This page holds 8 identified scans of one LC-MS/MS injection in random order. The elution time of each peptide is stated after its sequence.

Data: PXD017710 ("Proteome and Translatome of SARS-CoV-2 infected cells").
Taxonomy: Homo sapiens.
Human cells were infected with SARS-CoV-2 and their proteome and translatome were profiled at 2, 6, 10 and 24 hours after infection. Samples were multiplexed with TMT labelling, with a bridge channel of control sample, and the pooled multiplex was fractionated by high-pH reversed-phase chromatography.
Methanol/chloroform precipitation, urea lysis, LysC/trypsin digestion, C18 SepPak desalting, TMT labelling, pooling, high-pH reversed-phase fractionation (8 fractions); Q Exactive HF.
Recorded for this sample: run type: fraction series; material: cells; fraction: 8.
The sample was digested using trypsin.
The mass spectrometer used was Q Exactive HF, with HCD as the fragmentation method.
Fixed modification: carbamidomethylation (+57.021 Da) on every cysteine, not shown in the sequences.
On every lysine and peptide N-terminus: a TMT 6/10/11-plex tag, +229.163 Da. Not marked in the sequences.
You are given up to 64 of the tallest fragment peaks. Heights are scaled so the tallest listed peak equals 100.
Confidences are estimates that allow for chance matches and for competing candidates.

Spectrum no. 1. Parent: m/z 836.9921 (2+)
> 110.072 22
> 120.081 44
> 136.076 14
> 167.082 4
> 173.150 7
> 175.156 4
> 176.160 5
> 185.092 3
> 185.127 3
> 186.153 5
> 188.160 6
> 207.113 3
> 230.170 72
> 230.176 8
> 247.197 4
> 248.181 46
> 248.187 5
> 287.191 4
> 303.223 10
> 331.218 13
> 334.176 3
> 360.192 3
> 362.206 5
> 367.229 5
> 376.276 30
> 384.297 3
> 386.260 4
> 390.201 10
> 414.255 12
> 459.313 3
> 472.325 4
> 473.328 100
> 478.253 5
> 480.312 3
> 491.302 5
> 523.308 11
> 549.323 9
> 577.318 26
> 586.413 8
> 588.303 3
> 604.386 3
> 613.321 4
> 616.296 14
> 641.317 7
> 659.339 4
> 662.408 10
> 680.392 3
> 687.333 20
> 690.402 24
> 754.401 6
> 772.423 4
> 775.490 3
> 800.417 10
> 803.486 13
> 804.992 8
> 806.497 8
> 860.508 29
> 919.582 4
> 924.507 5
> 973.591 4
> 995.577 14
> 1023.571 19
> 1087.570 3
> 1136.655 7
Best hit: TM[+15.9949]YLLGYIPK
Chance of being right: 99%
Could also be: n/a
Fragment annotation:
> 110.072 22 (?)
> 120.081 44 (?)
> 136.076 14 (immonium Y)
> 167.082 4 (?)
> 173.150 7 (?)
> 175.156 4 (?)
> 176.160 5 (?)
> 185.092 3 (?)
> 185.127 3 (?)
> 186.153 5 (?)
> 188.160 6 (?)
> 207.113 3 (?)
> 230.170 72 (tag ion)
> 230.176 8 (?)
> 247.197 4 (?)
> 248.181 46 (?)
> 248.187 5 (?)
> 287.191 4 (?)
> 303.223 10 (a1)
> 331.218 13 (b1)
> 334.176 3 (int. LGY)
> 360.192 3 (?)
> 362.206 5 (?)
> 367.229 5 (?)
> 376.276 30 (y1)
> 384.297 3 (?)
> 386.260 4 (?)
> 390.201 10 (?)
> 414.255 12 (b2-CH4SO)
> 459.313 3 (?)
> 472.325 4 (?)
> 473.328 100 (y2)
> 478.253 5 (b2)
> 480.312 3 (?)
> 491.302 5 (?)
> 523.308 11 (?)
> 549.323 9 (?)
> 577.318 26 (b3-CH4SO)
> 586.413 8 (y3)
> 588.303 3 (?)
> 604.386 3 (?)
> 613.321 4 (a3)
> 616.296 14 (?)
> 641.317 7 (b3)
> 659.339 4 (?)
> 662.408 10 (?)
> 680.392 3 (?)
> 687.333 20 (?)
> 690.402 24 (b4-CH4SO)
> 754.401 6 (b4)
> 772.423 4 (?)
> 775.490 3 (?)
> 800.417 10 (?)
> 803.486 13 (b5-CH4SO)
> 804.992 8 (parent-CH4SO^2)
> 806.497 8 (y5)
> 860.508 29 (b6-CH4SO)
> 919.582 4 (y6)
> 924.507 5 (b6)
> 973.591 4 (?)
> 995.577 14 (?)
> 1023.571 19 (b7-CH4SO)
> 1087.570 3 (b7)
> 1136.655 7 (b8-CH4SO)
Elution time: 107.3 minutes

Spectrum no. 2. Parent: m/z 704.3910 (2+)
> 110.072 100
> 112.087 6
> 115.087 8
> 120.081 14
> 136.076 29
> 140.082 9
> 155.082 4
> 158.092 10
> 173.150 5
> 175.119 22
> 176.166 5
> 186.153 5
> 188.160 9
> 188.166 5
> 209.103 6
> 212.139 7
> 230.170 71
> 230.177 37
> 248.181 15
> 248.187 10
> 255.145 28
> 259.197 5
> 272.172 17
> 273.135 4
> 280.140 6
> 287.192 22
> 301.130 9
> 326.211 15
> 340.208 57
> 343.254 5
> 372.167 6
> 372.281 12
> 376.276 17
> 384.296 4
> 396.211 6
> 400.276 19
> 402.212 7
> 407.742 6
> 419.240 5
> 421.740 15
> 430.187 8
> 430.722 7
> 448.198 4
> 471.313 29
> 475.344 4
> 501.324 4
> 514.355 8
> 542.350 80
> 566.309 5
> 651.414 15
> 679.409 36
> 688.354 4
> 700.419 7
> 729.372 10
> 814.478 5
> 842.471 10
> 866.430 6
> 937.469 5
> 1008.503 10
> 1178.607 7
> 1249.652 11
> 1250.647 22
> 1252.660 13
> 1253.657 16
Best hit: GLAAHYFFPR
Chance of being right: 99%
Could also be: n/a
Fragment annotation:
> 110.072 100 (immonium H)
> 112.087 6 (immonium R-NH3)
> 115.087 8 (?)
> 120.081 14 (immonium F)
> 136.076 29 (immonium Y)
> 140.082 9 (?)
> 155.082 4 (?)
> 158.092 10 (y1-NH3)
> 173.150 5 (?)
> 175.119 22 (y1)
> 176.166 5 (?)
> 186.153 5 (?)
> 188.160 9 (?)
> 188.166 5 (?)
> 209.103 6 (int. AH)
> 212.139 7 (?)
> 230.170 71 (tag ion)
> 230.177 37 (?)
> 248.181 15 (?)
> 248.187 10 (?)
> 255.145 28 (y2-NH3)
> 259.197 5 (a1)
> 272.172 17 (y2)
> 273.135 4 (int. HY-CO)
> 280.140 6 (int. AAH)
> 287.192 22 (b1)
> 301.130 9 (int. HY)
> 326.211 15 (?)
> 340.208 57 (b5^2)
> 343.254 5 (?)
> 372.167 6 (int. AHY)
> 372.281 12 (a2)
> 376.276 17 (?)
> 384.296 4 (?)
> 396.211 6 (?)
> 400.276 19 (b2)
> 402.212 7 (y3-NH3)
> 407.742 6 (?)
> 419.240 5 (y3)
> 421.740 15 (b6^2)
> 430.187 8 (?)
> 430.722 7 (?)
> 448.198 4 (int. HYF)
> 471.313 29 (b3)
> 475.344 4 (?)
> 501.324 4 (?)
> 514.355 8 (a4)
> 542.350 80 (b4)
> 566.309 5 (y4)
> 651.414 15 (a5)
> 679.409 36 (b5)
> 688.354 4 (?)
> 700.419 7 (?)
> 729.372 10 (y5)
> 814.478 5 (a6)
> 842.471 10 (b6)
> 866.430 6 (y6)
> 937.469 5 (y7)
> 1008.503 10 (y8)
> 1178.607 7 (?)
> 1249.652 11 (?)
> 1250.647 22 (?)
> 1252.660 13 (?)
> 1253.657 16 (?)
Elution time: 68.6 minutes

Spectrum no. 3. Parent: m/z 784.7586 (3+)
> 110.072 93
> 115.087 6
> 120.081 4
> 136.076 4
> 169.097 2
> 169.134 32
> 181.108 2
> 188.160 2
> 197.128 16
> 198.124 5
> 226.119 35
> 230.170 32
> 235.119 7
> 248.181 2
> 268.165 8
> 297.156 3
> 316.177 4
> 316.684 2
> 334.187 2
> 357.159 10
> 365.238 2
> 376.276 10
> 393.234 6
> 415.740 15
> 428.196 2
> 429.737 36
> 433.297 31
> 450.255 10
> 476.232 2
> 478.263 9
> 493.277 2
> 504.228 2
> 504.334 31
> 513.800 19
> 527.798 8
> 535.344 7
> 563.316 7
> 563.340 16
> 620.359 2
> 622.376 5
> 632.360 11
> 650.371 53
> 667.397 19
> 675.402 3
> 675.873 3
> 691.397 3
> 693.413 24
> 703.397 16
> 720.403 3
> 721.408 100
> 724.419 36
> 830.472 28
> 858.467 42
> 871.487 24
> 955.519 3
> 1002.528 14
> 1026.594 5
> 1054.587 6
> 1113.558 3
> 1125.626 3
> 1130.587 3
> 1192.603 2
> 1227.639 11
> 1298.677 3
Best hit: YGLSAHPVAPQMFGYAGK
Chance of being right: 99%
Could also be: n/a
Fragment annotation:
> 110.072 93 (immonium H)
> 115.087 6 (?)
> 120.081 4 (immonium F)
> 136.076 4 (immonium Y)
> 169.097 2 (int. AP)
> 169.134 32 (int. PV-CO)
> 181.108 2 (?)
> 188.160 2 (?)
> 197.128 16 (int. PV)
> 198.124 5 (int. PQ-CO)
> 226.119 35 (int. PQ)
> 230.170 32 (tag ion)
> 235.119 7 (int. HP)
> 248.181 2 (?)
> 268.165 8 (int. PVA)
> 297.156 3 (int. APQ)
> 316.177 4 (?)
> 316.684 2 (?)
> 334.187 2 (int. HPV)
> 357.159 10 (int. PQM)
> 365.238 2 (a1)
> 376.276 10 (y1)
> 393.234 6 (b1)
> 415.740 15 (?)
> 428.196 2 (int. APQM)
> 429.737 36 (b6^2)
> 433.297 31 (y2)
> 450.255 10 (b2)
> 476.232 2 (?)
> 478.263 9 (b7^2)
> 493.277 2 (int. PVAPQ)
> 504.228 2 (int. PQMF)
> 504.334 31 (y3)
> 513.800 19 (?)
> 527.798 8 (b8^2)
> 535.344 7 (a3)
> 563.316 7 (b9^2)
> 563.340 16 (b3)
> 620.359 2 (?)
> 622.376 5 (a4)
> 632.360 11 (b4-H2O)
> 650.371 53 (b4)
> 667.397 19 (y4)
> 675.402 3 (?)
> 675.873 3 (b11^2)
> 691.397 3 (?)
> 693.413 24 (a5)
> 703.397 16 (b5-H2O)
> 720.403 3 (?)
> 721.408 100 (b5)
> 724.419 36 (y5)
> 830.472 28 (a6)
> 858.467 42 (b6)
> 871.487 24 (y6)
> 955.519 3 (b7)
> 1002.528 14 (y7)
> 1026.594 5 (a8)
> 1054.587 6 (b8)
> 1113.558 3 (y8-NH3)
> 1125.626 3 (b9)
> 1130.587 3 (y8)
> 1192.603 2 (?)
> 1227.639 11 (y9)
> 1298.677 3 (y10)
Elution time: 88.9 minutes

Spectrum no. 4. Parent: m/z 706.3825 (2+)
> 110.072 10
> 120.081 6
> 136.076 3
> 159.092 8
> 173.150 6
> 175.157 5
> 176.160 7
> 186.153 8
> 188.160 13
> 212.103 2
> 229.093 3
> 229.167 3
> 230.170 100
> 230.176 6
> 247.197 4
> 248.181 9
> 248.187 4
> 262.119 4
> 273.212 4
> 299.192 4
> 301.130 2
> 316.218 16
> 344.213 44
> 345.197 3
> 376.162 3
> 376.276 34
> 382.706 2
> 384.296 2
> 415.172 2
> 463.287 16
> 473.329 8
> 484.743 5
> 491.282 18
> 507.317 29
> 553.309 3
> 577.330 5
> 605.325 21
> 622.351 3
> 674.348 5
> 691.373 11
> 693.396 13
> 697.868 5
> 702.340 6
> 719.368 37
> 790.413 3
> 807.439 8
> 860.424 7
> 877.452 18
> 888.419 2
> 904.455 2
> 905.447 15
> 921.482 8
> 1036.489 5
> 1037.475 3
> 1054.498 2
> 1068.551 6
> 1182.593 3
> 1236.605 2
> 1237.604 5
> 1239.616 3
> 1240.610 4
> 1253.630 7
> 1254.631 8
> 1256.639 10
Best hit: NFNNWMK
Chance of being right: 99%
Could also be: n/a
Fragment annotation:
> 110.072 10 (?)
> 120.081 6 (immonium F)
> 136.076 3 (?)
> 159.092 8 (immonium W)
> 173.150 6 (?)
> 175.157 5 (?)
> 176.160 7 (?)
> 186.153 8 (?)
> 188.160 13 (?)
> 212.103 2 (?)
> 229.093 3 (int. NN)
> 229.167 3 (?)
> 230.170 100 (tag ion)
> 230.176 6 (?)
> 247.197 4 (?)
> 248.181 9 (?)
> 248.187 4 (?)
> 262.119 4 (int. FN)
> 273.212 4 (?)
> 299.192 4 (?)
> 301.130 2 (int. NW)
> 316.218 16 (a1)
> 344.213 44 (b1)
> 345.197 3 (?)
> 376.162 3 (int. FNN)
> 376.276 34 (y1)
> 382.706 2 (?)
> 384.296 2 (?)
> 415.172 2 (int. NNW)
> 463.287 16 (a2)
> 473.329 8 (?)
> 484.743 5 (?)
> 491.282 18 (b2)
> 507.317 29 (y2)
> 553.309 3 (?)
> 577.330 5 (a3)
> 605.325 21 (b3)
> 622.351 3 (?)
> 674.348 5 (?)
> 691.373 11 (a4)
> 693.396 13 (y3)
> 697.868 5 (parent-NH3^2)
> 702.340 6 (b4-NH3)
> 719.368 37 (b4)
> 790.413 3 (y4-NH3)
> 807.439 8 (y4)
> 860.424 7 (?)
> 877.452 18 (a5)
> 888.419 2 (b5-NH3)
> 904.455 2 (y5-NH3)
> 905.447 15 (b5)
> 921.482 8 (y5)
> 1036.489 5 (b6)
> 1037.475 3 (?)
> 1054.498 2 (?)
> 1068.551 6 (y6)
> 1182.593 3 (?)
> 1236.605 2 (?)
> 1237.604 5 (?)
> 1239.616 3 (?)
> 1240.610 4 (?)
> 1253.630 7 (?)
> 1254.631 8 (?)
> 1256.639 10 (?)
Elution time: 72.7 minutes

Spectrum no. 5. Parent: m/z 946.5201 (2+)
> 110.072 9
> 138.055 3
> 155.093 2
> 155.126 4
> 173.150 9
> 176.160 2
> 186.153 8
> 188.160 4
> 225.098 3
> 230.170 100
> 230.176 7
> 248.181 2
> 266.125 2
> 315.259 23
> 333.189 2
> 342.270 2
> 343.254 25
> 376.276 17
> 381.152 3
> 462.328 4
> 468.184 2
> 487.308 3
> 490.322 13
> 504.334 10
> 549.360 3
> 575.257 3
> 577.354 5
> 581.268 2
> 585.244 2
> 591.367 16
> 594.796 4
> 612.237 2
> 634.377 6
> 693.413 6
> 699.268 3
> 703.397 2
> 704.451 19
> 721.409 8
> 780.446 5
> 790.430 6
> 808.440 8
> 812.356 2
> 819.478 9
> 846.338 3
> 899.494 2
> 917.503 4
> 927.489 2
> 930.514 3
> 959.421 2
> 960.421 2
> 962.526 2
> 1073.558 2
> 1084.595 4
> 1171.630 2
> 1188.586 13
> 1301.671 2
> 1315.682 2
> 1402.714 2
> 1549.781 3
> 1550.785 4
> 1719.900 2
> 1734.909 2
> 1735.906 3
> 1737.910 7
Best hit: IFSGSSHQDLSQK
Chance of being right: 99%
Could also be: n/a
Fragment annotation:
> 110.072 9 (immonium H)
> 138.055 3 (?)
> 155.093 2 (?)
> 155.126 4 (?)
> 173.150 9 (?)
> 176.160 2 (?)
> 186.153 8 (?)
> 188.160 4 (?)
> 225.098 3 (int. SH)
> 230.170 100 (tag ion)
> 230.176 7 (?)
> 248.181 2 (?)
> 266.125 2 (int. HQ)
> 315.259 23 (a1)
> 333.189 2 (?)
> 342.270 2 (?)
> 343.254 25 (b1)
> 376.276 17 (y1)
> 381.152 3 (int. HQD)
> 462.328 4 (a2)
> 468.184 2 (int. SHQD)
> 487.308 3 (y2-NH3)
> 490.322 13 (b2)
> 504.334 10 (y2)
> 549.360 3 (a3)
> 575.257 3 (?)
> 577.354 5 (b3)
> 581.268 2 (?)
> 585.244 2 (?)
> 591.367 16 (y3)
> 594.796 4 (b9^2)
> 612.237 2 (?)
> 634.377 6 (b4)
> 693.413 6 (a5)
> 699.268 3 (?)
> 703.397 2 (b5-H2O)
> 704.451 19 (y4)
> 721.409 8 (b5)
> 780.446 5 (a6)
> 790.430 6 (b6-H2O)
> 808.440 8 (b6)
> 812.356 2 (?)
> 819.478 9 (y5)
> 846.338 3 (?)
> 899.494 2 (?)
> 917.503 4 (?)
> 927.489 2 (b7-H2O)
> 930.514 3 (y6-NH3)
> 959.421 2 (?)
> 960.421 2 (?)
> 962.526 2 (?)
> 1073.558 2 (b8)
> 1084.595 4 (y7)
> 1171.630 2 (y8)
> 1188.586 13 (b9)
> 1301.671 2 (b10)
> 1315.682 2 (y10)
> 1402.714 2 (y11)
> 1549.781 3 (y12)
> 1550.785 4 (y12 M+1)
> 1719.900 2 (?)
> 1734.909 2 (?)
> 1735.906 3 (?)
> 1737.910 7 (?)
Elution time: 47.2 minutes

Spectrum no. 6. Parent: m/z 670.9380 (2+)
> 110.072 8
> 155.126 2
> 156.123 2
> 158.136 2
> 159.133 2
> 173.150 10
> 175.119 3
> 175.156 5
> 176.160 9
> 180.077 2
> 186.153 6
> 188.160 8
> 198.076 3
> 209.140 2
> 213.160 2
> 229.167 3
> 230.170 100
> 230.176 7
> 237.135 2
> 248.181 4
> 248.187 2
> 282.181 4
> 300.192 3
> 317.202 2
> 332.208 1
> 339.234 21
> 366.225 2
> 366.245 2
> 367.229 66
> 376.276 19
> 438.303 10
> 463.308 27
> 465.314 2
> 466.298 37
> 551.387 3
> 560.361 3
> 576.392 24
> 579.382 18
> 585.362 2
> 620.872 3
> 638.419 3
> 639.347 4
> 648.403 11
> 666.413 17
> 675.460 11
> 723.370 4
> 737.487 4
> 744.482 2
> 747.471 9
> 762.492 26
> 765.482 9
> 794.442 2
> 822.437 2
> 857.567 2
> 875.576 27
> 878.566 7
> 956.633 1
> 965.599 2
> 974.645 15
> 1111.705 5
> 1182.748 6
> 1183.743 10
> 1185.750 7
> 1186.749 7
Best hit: HVLSVLSK
Chance of being right: 99%
Could also be: n/a
Fragment annotation:
> 110.072 8 (immonium H)
> 155.126 2 (?)
> 156.123 2 (?)
> 158.136 2 (?)
> 159.133 2 (?)
> 173.150 10 (?)
> 175.119 3 (?)
> 175.156 5 (?)
> 176.160 9 (?)
> 180.077 2 (?)
> 186.153 6 (?)
> 188.160 8 (?)
> 198.076 3 (?)
> 209.140 2 (?)
> 213.160 2 (int. VL)
> 229.167 3 (?)
> 230.170 100 (tag ion)
> 230.176 7 (?)
> 237.135 2 (?)
> 248.181 4 (?)
> 248.187 2 (?)
> 282.181 4 (int. VLS-H2O)
> 300.192 3 (int. VLS)
> 317.202 2 (?)
> 332.208 1 (?)
> 339.234 21 (a1)
> 366.225 2 (?)
> 366.245 2 (?)
> 367.229 66 (b1)
> 376.276 19 (y1)
> 438.303 10 (a2)
> 463.308 27 (y2)
> 465.314 2 (?)
> 466.298 37 (b2)
> 551.387 3 (a3)
> 560.361 3 (?)
> 576.392 24 (y3)
> 579.382 18 (b3)
> 585.362 2 (?)
> 620.872 3 (?)
> 638.419 3 (a4)
> 639.347 4 (?)
> 648.403 11 (b4-H2O)
> 666.413 17 (b4)
> 675.460 11 (y4)
> 723.370 4 (?)
> 737.487 4 (a5)
> 744.482 2 (y5-H2O)
> 747.471 9 (b5-H2O)
> 762.492 26 (y5)
> 765.482 9 (b5)
> 794.442 2 (?)
> 822.437 2 (?)
> 857.567 2 (y6-H2O)
> 875.576 27 (y6)
> 878.566 7 (b6)
> 956.633 1 (y7-H2O)
> 965.599 2 (b7)
> 974.645 15 (y7)
> 1111.705 5 (?)
> 1182.748 6 (?)
> 1183.743 10 (?)
> 1185.750 7 (?)
> 1186.749 7 (?)
Elution time: 57.5 minutes

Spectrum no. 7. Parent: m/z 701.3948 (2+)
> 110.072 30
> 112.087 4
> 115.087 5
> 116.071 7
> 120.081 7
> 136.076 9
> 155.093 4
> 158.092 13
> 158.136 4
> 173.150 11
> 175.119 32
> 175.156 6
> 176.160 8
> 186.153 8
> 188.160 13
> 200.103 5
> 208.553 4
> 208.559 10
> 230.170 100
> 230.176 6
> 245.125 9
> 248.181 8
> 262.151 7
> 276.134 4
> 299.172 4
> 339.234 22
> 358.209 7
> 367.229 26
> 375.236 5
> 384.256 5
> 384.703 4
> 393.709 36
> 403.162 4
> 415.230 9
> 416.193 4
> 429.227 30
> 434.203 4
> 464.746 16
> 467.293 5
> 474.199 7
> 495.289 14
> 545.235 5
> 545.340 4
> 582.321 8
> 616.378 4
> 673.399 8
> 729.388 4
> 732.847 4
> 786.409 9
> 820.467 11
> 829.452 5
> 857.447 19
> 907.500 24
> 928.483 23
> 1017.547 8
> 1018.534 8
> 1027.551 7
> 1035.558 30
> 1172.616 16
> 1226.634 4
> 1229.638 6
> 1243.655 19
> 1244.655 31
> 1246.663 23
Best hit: HQSFGAAVLSR
Chance of being right: 99%
Could also be: n/a
Fragment annotation:
> 110.072 30 (immonium H)
> 112.087 4 (immonium R-NH3)
> 115.087 5 (?)
> 116.071 7 (?)
> 120.081 7 (immonium F)
> 136.076 9 (?)
> 155.093 4 (?)
> 158.092 13 (y1-NH3)
> 158.136 4 (?)
> 173.150 11 (?)
> 175.119 32 (y1)
> 175.156 6 (?)
> 176.160 8 (?)
> 186.153 8 (?)
> 188.160 13 (?)
> 200.103 5 (int. GAA)
> 208.553 4 (?)
> 208.559 10 (?)
> 230.170 100 (tag ion)
> 230.176 6 (?)
> 245.125 9 (y2-NH3)
> 248.181 8 (?)
> 262.151 7 (y2)
> 276.134 4 (int. FGA)
> 299.172 4 (int. GAAV)
> 339.234 22 (a1)
> 358.209 7 (y3-NH3)
> 367.229 26 (b1)
> 375.236 5 (y3)
> 384.256 5 (?)
> 384.703 4 (b5-H2O^2)
> 393.709 36 (b5^2)
> 403.162 4 (?)
> 415.230 9 (?)
> 416.193 4 (?)
> 429.227 30 (b6^2)
> 434.203 4 (?)
> 464.746 16 (b7^2)
> 467.293 5 (a2)
> 474.199 7 (?)
> 495.289 14 (b2)
> 545.235 5 (?)
> 545.340 4 (y5)
> 582.321 8 (b3)
> 616.378 4 (y6)
> 673.399 8 (y7)
> 729.388 4 (b4)
> 732.847 4 (?)
> 786.409 9 (b5)
> 820.467 11 (y8)
> 829.452 5 (a6)
> 857.447 19 (b6)
> 907.500 24 (y9)
> 928.483 23 (b7)
> 1017.547 8 (y10-H2O)
> 1018.534 8 (y10-NH3)
> 1027.551 7 (b8)
> 1035.558 30 (y10)
> 1172.616 16 (?)
> 1226.634 4 (?)
> 1229.638 6 (?)
> 1243.655 19 (?)
> 1244.655 31 (?)
> 1246.663 23 (?)
Elution time: 35.0 minutes

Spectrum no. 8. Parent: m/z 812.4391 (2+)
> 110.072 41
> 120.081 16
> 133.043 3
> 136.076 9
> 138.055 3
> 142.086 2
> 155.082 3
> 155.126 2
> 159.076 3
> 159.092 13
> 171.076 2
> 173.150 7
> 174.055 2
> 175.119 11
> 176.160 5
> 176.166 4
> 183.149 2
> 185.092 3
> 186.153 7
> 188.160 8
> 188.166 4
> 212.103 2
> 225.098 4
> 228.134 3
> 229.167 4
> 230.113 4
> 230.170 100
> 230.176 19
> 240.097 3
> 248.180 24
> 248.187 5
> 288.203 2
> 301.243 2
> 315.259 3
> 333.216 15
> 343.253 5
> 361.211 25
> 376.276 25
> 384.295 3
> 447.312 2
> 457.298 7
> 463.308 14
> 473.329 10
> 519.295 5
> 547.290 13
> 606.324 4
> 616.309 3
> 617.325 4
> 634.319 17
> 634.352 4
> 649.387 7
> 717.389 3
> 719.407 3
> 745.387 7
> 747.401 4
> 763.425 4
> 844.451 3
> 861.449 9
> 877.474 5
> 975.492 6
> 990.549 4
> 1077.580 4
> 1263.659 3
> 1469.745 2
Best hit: MWSLNNWSK
Chance of being right: 99%
Could also be: n/a
Fragment annotation:
> 110.072 41 (?)
> 120.081 16 (?)
> 133.043 3 (?)
> 136.076 9 (?)
> 138.055 3 (?)
> 142.086 2 (?)
> 155.082 3 (?)
> 155.126 2 (?)
> 159.076 3 (?)
> 159.092 13 (immonium W)
> 171.076 2 (?)
> 173.150 7 (?)
> 174.055 2 (?)
> 175.119 11 (?)
> 176.160 5 (?)
> 176.166 4 (?)
> 183.149 2 (?)
> 185.092 3 (?)
> 186.153 7 (?)
> 188.160 8 (?)
> 188.166 4 (?)
> 212.103 2 (?)
> 225.098 4 (?)
> 228.134 3 (?)
> 229.167 4 (?)
> 230.113 4 (?)
> 230.170 100 (tag ion)
> 230.176 19 (?)
> 240.097 3 (?)
> 248.180 24 (?)
> 248.187 5 (?)
> 288.203 2 (?)
> 301.243 2 (?)
> 315.259 3 (?)
> 333.216 15 (a1)
> 343.253 5 (?)
> 361.211 25 (b1)
> 376.276 25 (y1)
> 384.295 3 (?)
> 447.312 2 (?)
> 457.298 7 (?)
> 463.308 14 (y2)
> 473.329 10 (?)
> 519.295 5 (a2)
> 547.290 13 (b2)
> 606.324 4 (a3)
> 616.309 3 (b3-H2O)
> 617.325 4 (?)
> 634.319 17 (b3)
> 634.352 4 (?)
> 649.387 7 (y3)
> 717.389 3 (?)
> 719.407 3 (a4)
> 745.387 7 (?)
> 747.401 4 (b4)
> 763.425 4 (y4)
> 844.451 3 (?)
> 861.449 9 (b5)
> 877.474 5 (y5)
> 975.492 6 (b6)
> 990.549 4 (y6)
> 1077.580 4 (y7)
> 1263.659 3 (y8)
> 1469.745 2 (?)
Elution time: 101.1 minutes